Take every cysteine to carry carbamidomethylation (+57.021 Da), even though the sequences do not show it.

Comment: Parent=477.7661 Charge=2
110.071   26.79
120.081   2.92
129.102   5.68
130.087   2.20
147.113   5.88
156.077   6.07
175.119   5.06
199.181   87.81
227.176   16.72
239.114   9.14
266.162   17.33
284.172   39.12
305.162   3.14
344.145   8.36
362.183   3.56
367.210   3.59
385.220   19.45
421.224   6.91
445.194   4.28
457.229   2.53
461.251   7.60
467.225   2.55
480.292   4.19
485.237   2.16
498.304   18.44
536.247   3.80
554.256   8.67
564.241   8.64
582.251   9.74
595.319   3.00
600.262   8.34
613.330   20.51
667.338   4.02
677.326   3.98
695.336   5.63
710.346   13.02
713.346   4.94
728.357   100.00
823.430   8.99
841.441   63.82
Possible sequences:
#1 ILDDLTHK, probability 99%
Elemental formula: C42H71N11O14 | Calculated monoisotopic mass: 953.5182 Da | Matched intensity: 85% | Bond coverage: 7 of 7 | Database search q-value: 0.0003 | Source protein: Polyribonucleotide nucleotidyltransferase (pnp, A0A857DHG3) | Protein positions: 301-308 | Organism: Dehalobacter restrictus | Observed mass: 953.518 Da | Stretches of unproven order: none
Marked peaks: 728.357 = y6 | 199.181 = a2 | 841.441 = y7 | 284.172 = y2 | 110.071 = H immonium | 613.330 = y5 | 385.220 = y3 | 498.304 = y4 | 266.162 = y2-H2O | 227.176 = b2 | 710.346 = y6-H2O | 239.114 = TH internal | 823.430 = y7-H2O | 344.145 = LDD internal | 421.224 = y7^2+ | 147.113 = y1 | 129.102 = y1-H2O | 445.194 = DDLT internal | 480.292 = y4-H2O | 367.210 = y3-H2O | 595.319 = y5-H2O | 467.225 = DLTH internal | 457.229 = b4 | 130.087 = y1-NH3

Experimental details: Species: Dehalobacter restrictus. Cleavage enzyme: trypsin. These are HCD spectra acquired on Orbitrap Exploris 480.